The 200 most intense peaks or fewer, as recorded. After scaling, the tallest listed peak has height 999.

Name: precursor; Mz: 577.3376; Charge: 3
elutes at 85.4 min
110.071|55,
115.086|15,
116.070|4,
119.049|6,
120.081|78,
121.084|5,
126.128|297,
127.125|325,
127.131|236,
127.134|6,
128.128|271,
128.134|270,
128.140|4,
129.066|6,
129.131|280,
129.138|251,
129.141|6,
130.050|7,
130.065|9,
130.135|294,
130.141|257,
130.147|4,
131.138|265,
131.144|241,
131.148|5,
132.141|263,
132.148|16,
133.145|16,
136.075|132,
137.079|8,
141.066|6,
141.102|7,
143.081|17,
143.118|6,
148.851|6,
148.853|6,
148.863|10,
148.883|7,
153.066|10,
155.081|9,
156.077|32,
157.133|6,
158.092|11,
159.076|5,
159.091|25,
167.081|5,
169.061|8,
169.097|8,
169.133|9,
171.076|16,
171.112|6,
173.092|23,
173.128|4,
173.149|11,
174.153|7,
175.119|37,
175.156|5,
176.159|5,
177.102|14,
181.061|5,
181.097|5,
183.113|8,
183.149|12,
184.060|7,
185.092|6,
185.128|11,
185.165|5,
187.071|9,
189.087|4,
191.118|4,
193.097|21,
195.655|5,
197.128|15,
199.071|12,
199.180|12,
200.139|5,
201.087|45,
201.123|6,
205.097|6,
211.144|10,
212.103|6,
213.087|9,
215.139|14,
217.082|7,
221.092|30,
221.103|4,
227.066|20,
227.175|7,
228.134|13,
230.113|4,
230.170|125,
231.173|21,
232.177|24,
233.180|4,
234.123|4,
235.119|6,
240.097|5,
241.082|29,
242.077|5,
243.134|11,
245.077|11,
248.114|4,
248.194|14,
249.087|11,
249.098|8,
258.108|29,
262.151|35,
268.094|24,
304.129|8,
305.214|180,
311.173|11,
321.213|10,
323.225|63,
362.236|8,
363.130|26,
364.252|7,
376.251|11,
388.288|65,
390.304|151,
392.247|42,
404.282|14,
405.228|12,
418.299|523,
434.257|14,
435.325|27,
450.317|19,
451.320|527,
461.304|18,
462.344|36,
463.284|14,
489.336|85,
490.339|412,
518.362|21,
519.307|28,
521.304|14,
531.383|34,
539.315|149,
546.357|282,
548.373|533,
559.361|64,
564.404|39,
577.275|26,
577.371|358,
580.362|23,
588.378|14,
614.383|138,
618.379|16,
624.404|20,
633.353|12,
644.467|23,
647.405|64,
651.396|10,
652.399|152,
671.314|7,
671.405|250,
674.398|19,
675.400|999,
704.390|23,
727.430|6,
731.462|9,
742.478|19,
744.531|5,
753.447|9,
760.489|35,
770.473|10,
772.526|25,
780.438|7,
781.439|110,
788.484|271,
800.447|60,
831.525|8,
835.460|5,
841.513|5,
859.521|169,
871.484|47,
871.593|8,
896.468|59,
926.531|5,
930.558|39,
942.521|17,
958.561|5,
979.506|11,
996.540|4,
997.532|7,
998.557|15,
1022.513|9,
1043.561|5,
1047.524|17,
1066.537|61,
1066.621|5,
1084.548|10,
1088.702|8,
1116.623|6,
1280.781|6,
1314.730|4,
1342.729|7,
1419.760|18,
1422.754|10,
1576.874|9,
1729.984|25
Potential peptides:
- (+304.21)-LQELAAEGYK(+304.21): 99%
PTMs: a TMTpro tag on the N-terminus and a TMTpro tag on K10
Molecular formula: C66[13C]14H130N14[15N]4O23
Precursor mass error: +0.1 ppm
Matched intensity: 66%
Backbone bonds with an ion: 9 of 9
From protein: Bifunctional polynucleotide phosphatase/kinase (Pnkp, Q9JLV6)
Assigned peaks:
- 115.086: internal AA-28
- 126.128: reporter
- 127.125: reporter
- 127.131: reporter
- 127.134: reporter
- 128.128: reporter
- 128.134: reporter
- 128.140: reporter
- 129.131: reporter
- 129.138: reporter
- 129.141: reporter
- 130.135: reporter
- 130.141: reporter
- 130.147: reporter
- 131.138: reporter
- 131.144: reporter
- 131.148: reporter
- 132.141: reporter
- 132.148: reporter
- 133.145: reporter
- 136.075: Y immonium
- 137.079: Y immonium isotope
- 143.081: internal AA
- 157.133: internal LA-28
- 159.076: internal EG-28
- 169.061: internal EG-18
- 173.092: internal AE-28
- 185.128: internal LA
- 187.071: internal EG
- 193.097: internal GY-28
- 201.087: internal AE
- 215.139: internal EL-28
- 221.092: internal GY
- 230.113: internal QE-28
- 240.097: internal QE-18
- 243.134: internal EL
- 258.108: internal QE
- 305.214: intact tag
- 390.304: a1
- 418.299: b1
- 451.320: y1
- 518.362: a2
- 519.307: y7-18^2
- 546.357: b2
- 614.383: y2
- 647.405: a3
- 671.405: y3
- 675.400: b3
- 760.489: a4
- 770.473: b4-18
- 788.484: b4
- 800.447: y4
- 831.525: a5
- 841.513: b5-18
- 859.521: b5
- 871.484: y5
- 930.558: b6
- 942.521: y6
- 1116.623: b8

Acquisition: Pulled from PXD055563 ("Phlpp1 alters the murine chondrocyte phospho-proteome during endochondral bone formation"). Organism of origin: Mus musculus. The sample: material: chondrocytes; extract: total protein (unenriched); fraction: 05. Proteins were cut into peptides with trypsin. Data were collected on Orbitrap Fusion Lumos.